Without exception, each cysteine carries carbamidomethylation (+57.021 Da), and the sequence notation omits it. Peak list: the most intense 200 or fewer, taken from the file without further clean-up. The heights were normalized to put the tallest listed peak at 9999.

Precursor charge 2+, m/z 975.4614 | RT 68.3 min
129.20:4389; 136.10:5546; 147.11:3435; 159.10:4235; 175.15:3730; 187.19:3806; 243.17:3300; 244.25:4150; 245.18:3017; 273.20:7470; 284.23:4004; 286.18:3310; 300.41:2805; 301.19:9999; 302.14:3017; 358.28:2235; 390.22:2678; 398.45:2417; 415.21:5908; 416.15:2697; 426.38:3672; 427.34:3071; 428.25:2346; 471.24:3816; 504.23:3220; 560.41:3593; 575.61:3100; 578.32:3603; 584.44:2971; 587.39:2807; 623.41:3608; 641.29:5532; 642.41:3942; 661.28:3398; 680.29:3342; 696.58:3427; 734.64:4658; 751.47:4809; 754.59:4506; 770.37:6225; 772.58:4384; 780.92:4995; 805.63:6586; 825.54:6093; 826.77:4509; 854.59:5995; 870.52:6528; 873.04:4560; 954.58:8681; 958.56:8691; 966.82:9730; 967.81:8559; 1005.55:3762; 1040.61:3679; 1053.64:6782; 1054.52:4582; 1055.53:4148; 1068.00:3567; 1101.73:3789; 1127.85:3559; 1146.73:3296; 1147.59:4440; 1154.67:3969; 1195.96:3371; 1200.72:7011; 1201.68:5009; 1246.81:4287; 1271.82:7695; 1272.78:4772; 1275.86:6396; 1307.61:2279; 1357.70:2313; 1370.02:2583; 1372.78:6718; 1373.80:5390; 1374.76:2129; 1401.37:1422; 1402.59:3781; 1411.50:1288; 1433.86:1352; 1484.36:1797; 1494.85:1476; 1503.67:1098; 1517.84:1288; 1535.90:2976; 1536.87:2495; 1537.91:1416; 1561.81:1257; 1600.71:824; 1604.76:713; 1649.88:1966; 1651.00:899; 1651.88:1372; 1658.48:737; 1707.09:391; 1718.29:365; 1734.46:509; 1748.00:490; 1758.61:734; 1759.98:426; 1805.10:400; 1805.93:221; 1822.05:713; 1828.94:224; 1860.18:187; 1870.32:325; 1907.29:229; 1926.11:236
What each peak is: 147.11 [y1+ +K] | 390.22 [y4+ +GEG] | 504.23 [y5+ +N] | 641.29 [y6+ +H] | 754.59 [y7+ +I] | 825.54 [y8+ +A] | 954.58 [y9+ +E] | 1053.64 [y10+ +V] | 1200.72 [y11+ +F] | 1271.82 [y12+ +A] | 1372.78 [y13+ +T] | 1535.90 [y14+ +Y] | 1649.88 [y15+ +N] | 301.19 [b2+ +NW] | 415.21 [b3+ +N] | 578.32 [b4+ +Y] | 129.20 [y1-H2O+] | 1517.84 [y14-H2O+] | 284.23 [b2-NH3+] | 560.41 [b4-H2O+] | 1600.71 [b14-NH3+] | 273.20 [a2+] | 966.82 [p-H2O++] | 136.10 [immonium Y] | 159.10 [immonium W] | 1054.52 [y10+ M+1] | 1201.68 [y11+ M+1] | 1272.78 [y12+ M+1] | 1373.80 [y13+ M+1] | 1536.87 [y14+ M+1] | 1651.00 [y15+ M+1]
Proposed sequence: NWNYTAFVEAIHNGEGK
Conf.: near certain, 99%
Mods: none
Calculated mass: 1948.9068 Da
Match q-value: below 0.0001
Order not shown by the fragments: N1-W2, G14-G16

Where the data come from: Sample species: Arabidopsis thaliana. Sample conditions: material: seedlings; time: 10 days old. The protein sample was treated with trypsin for digestion. The spectra were recorded on Orbitrap Fusion. Low-resolution MS/MS; allow 0.5 m/z on fragment masses.